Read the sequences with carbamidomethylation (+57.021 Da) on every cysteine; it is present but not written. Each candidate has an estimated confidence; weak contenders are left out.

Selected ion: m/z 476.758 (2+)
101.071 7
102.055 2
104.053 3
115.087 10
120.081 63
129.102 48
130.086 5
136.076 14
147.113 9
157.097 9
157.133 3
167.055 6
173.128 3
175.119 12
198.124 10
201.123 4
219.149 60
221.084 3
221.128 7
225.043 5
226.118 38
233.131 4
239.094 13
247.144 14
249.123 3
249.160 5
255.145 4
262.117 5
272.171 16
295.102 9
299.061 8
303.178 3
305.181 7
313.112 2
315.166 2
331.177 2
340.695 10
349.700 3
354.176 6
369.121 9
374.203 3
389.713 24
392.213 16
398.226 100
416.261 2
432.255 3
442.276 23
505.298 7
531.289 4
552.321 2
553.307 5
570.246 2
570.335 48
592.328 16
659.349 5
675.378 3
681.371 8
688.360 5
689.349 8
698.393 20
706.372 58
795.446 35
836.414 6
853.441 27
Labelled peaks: 147.113 y(1)+ +K | 305.181 y(3)+ +GT | 392.213 y(4)+ +S | 505.298 y(5)+ +L | 592.328 y(6)+ +S | 706.372 y(7)+ +N | 853.441 y(8)+ +F | 247.144 b(2)+ +VF | 129.102 y(1)-H2O+ | 130.086 y(1)-NH3+ | 374.203 y(4)-H2O+ | 688.360 y(7)-H2O+ | 689.349 y(7)-NH3+ | 836.414 y(8)-NH3+ | 219.149 a(2)+ | 315.166 internal NSL | 120.081 immonium F
Matches:
1. VFNSLSGTK, 99%
Formula: C42H69N11O14
Calculated mass: 951.5025 Da
Measured neutral mass: 951.501 Da

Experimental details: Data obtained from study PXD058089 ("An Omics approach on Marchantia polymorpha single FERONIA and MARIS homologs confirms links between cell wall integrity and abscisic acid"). Sample: Marchantia polymorpha. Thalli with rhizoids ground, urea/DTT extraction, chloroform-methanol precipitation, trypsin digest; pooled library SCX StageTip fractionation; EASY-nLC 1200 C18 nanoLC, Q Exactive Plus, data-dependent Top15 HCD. Proteolysis: trypsin. Which instrument and fragmentation? Q Exactive Plus and HCD.